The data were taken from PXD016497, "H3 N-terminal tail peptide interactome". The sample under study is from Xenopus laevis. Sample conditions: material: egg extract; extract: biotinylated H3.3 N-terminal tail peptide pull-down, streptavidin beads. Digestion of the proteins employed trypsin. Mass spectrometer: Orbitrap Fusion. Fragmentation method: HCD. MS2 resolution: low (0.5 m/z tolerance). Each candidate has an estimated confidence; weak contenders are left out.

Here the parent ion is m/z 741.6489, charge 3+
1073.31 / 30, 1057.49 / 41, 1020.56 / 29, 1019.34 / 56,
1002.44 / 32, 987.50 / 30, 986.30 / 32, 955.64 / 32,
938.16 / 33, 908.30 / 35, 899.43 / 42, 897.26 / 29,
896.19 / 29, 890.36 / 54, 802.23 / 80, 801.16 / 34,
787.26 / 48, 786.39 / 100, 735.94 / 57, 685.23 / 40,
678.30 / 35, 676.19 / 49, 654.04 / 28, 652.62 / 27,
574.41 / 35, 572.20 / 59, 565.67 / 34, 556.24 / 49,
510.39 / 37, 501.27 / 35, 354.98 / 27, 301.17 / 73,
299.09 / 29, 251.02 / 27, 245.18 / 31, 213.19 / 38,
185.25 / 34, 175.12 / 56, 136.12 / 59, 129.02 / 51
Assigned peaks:
* 175.12 = y(1) +R
* 556.24 = y(4) +YMS
* 685.23 = y(5) +E
* 786.39 = y(6) +T
* 899.43 = y(7) +L
* 1057.49 = y(9) +AS
* 301.17 = b(2) +YH
* 245.18 = b(4)^2+ +TS
* 890.36 = b(8)
* 1019.34 = b(9) +E
* 510.39 = b(9)^2+
* 654.04 = b(12)-H2O^2+
* 735.94 = parent-H2O^3+
* 136.12 = imm Y
* 787.26 = y(6) isotope
Suggested sequence: YHTSQTGDEM(ox)ASLTEYMSR
Confidence in the match: firm, 99%
Formula: C91H139N25O36S2; Calculated monoisotopic mass: 2221.9256 Da; Cleavages seen: 10 of 18; Measured neutral mass: 2221.925 Da; Residues the ladder does not order: Y1-H2, T3-S4, Q5-D8, A11-S12, Y16-S18